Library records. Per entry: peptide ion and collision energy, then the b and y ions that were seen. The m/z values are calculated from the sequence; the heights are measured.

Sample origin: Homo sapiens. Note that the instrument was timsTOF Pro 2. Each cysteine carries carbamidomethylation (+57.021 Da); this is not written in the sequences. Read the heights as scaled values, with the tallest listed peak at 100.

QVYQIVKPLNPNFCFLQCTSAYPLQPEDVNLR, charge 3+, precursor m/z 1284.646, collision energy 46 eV
402.246 60 y3
519.256 10 b4
590.820 28 y10^2
616.341 11 y5
632.340 25 b5
672.351 17 y11^2
707.870 22 y12^2
731.409 35 b6
842.437 100 y7
851.443 30 b14^2
859.504 43 b7
945.954 11 y16^2
970.495 19 y8
1045.548 27 b17^2
1069.641 13 b9
1083.579 24 y9
1176.087 29 b19^2
1180.632 52 y10
1183.683 15 b10
1219.603 40 b20^2
1255.122 18 b21^2
1286.602 36 y21^2
1336.654 17 b22^2
1343.695 23 y11
1385.180 22 b23^2
1392.149 36 y23^2
1448.692 20 y24^2
1501.765 18 y13
1505.751 16 b25^2
1561.265 28 y26^2
1602.812 9 y14

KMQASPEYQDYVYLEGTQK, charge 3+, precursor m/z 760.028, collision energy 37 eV
433.241 87 y4
562.283 31 y5
608.298 100 y10^2
675.367 72 y6
772.366 37 b7
838.430 36 y7
858.901 71 b14^2
937.499 30 y8
1440.646 38 b12

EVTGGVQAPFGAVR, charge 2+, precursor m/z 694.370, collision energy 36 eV
330.166 73 b3
387.187 40 b4
444.209 55 b5
543.277 72 b6
646.367 98 y6
671.336 76 b7
717.404 100 y7
742.373 66 b8
845.463 40 y8
944.531 65 y9
1058.574 51 y11
1159.622 45 y12

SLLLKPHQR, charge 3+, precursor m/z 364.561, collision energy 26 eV
303.178 40 y2
333.196 100 y5^2
389.738 78 y6^2
440.236 50 y3
446.280 35 y7^2
537.289 74 y4
665.384 73 y5
778.468 42 y6
891.552 15 y7

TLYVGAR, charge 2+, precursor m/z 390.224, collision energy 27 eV
246.156 3 y2
303.178 27 y3
402.246 42 y4
565.309 100 y5
678.393 27 y6

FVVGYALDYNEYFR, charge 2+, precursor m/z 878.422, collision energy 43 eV
247.144 29 b2
346.213 35 b3
403.234 100 b4
485.251 34 y3
566.297 18 b5
614.293 21 y4
637.334 24 b6
728.336 49 y5
750.419 27 b7
865.445 24 b8
891.400 23 y6
1006.427 38 y7
1119.510 24 y8
1190.548 17 y9
1353.611 18 y10
1410.632 18 y11
1509.701 25 y12

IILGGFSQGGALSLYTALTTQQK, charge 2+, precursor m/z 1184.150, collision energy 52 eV
504.278 83 y4
601.371 70 b6
605.325 100 y5
688.403 29 b7
718.409 90 y6
789.446 38 y7
873.483 65 b9
1053.557 48 y9
1114.625 50 b12
1166.642 86 y10
1253.674 47 y11
1314.742 10 b14
1494.816 67 y14

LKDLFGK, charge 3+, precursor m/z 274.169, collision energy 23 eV
204.134 82 y2
290.160 56 y5^2
351.203 100 y3
357.213 68 b3
464.287 37 y4
470.297 46 b4
579.314 59 y5

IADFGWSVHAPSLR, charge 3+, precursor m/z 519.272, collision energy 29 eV
300.155 29 b3
375.235 54 y3
390.230 49 y7^2
433.746 39 y8^2
472.288 35 y4
504.245 69 b5
526.785 57 y9^2
543.325 69 y5
555.296 52 y10^2
628.830 56 y11^2
680.384 37 y6
686.344 49 y12^2
721.862 100 y13^2
779.452 49 y7
866.484 64 y8
1052.564 41 y9
1109.585 44 y10
1256.653 22 y11

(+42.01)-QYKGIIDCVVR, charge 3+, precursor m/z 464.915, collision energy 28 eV
274.187 17 y2
373.256 41 y3
533.286 41 y4
632.340 26 b5
648.313 54 y5
761.397 100 y6

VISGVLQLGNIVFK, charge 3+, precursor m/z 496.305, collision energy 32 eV
213.160 36 b2
294.181 40 y2
339.203 38 y6^2
357.213 56 b4
393.250 43 y3
456.282 29 b5
506.334 42 y4
677.398 42 y6
790.482 100 y7
810.508 5 b8
918.541 25 y8
1031.625 18 y9

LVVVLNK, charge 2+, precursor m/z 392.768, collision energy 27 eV
261.156 57 y2
312.228 43 b3
374.240 90 y3
411.297 19 b4
473.308 100 y4
572.377 90 y5
671.445 31 y6

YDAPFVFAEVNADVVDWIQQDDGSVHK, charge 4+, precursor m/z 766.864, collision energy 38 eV
279.098 82 b2
447.187 100 b4
527.294 77 y5
594.256 68 b5
642.321 72 y6
656.818 83 y11^2
693.324 63 b6
763.865 51 y13^2
813.400 47 y14^2
885.406 38 y8
906.432 53 y16^2
911.430 48 b8
963.453 61 y17^2
1012.987 45 y18^2
1013.465 18 y9
1113.027 43 y20^2
1126.549 56 y10
1312.628 20 y11